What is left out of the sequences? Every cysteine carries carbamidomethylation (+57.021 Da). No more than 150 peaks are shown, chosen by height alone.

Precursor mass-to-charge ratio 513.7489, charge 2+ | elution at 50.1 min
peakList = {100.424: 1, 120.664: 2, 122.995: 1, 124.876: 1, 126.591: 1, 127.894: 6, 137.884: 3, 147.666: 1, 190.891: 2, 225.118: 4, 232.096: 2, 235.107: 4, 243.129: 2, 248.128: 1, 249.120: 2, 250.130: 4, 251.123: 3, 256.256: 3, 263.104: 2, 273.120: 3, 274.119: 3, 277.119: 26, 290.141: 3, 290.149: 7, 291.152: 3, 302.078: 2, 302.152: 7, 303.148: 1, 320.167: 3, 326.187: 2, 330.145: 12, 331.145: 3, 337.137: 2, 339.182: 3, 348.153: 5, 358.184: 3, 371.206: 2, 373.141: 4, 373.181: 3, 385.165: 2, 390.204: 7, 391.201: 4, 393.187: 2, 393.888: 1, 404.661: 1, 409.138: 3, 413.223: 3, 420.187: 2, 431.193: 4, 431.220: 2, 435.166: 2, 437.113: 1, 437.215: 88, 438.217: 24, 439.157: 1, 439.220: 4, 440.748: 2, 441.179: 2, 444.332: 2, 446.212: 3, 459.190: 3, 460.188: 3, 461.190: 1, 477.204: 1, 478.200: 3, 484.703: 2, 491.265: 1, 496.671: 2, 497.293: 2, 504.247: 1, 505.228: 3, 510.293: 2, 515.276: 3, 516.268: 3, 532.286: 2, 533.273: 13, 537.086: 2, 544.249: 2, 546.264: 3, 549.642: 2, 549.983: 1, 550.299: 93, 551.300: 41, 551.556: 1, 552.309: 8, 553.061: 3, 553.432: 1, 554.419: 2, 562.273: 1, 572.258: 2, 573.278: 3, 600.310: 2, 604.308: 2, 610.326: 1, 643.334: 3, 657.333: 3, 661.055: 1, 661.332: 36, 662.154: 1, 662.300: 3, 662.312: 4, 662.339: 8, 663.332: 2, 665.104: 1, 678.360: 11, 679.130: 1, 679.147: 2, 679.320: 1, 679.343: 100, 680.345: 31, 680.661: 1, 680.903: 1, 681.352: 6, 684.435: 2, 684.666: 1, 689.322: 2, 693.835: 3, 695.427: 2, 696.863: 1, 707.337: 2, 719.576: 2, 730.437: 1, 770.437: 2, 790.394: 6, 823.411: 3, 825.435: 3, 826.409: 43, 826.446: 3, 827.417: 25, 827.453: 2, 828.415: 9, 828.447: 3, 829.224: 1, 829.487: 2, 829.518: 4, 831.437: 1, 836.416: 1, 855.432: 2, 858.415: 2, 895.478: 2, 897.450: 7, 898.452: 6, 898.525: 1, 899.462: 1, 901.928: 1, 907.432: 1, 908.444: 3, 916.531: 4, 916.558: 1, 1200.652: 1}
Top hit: EAFELFDR (0.99)
Mass error: +1.4 ppm
Explained intensity: 70%
Backbone bonds with an ion: 6 of 7
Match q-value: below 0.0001
Protein: Myosin light chain 6B (MYL6B, P14649)
Protein's organism: Homo sapiens
Order not shown by the fragments: D7-R8
Peak identities:
679.343: y5
550.299: y4
437.215: y3
826.409: y6
551.300: y4 13C
661.332: y5-H2O
680.345: y5 13C
277.119: int. FE
827.417: y6 13C
438.217: y3 13C
533.273: y4-NH3
330.145: b3-H2O
828.415: y6 13C2
897.450: y7
390.204: int. FEL
290.149: y2
898.452: y7 13C
681.352: y5 13C2
348.153: b3
662.312: y5-NH3
235.107: int. FD-CO
439.220: y3 13C2
505.228: int. ELFD
459.190: b4-H2O
291.152: y2 13C
273.120: y2-NH3
331.145: b3-H2O 13C
420.187: y3-NH3
263.104: int. FD
532.286: y4-H2O
899.462: y7 13C2
477.204: b4

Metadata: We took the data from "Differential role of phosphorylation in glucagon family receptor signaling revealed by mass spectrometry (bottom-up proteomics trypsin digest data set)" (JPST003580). The sample was obtained from Homo sapiens. Sample conditions: strain: FreeStyle 293-F; material: cells; treatment: vehicle (DMSO); time: 10 min. The peptides result from digestion with trypsin.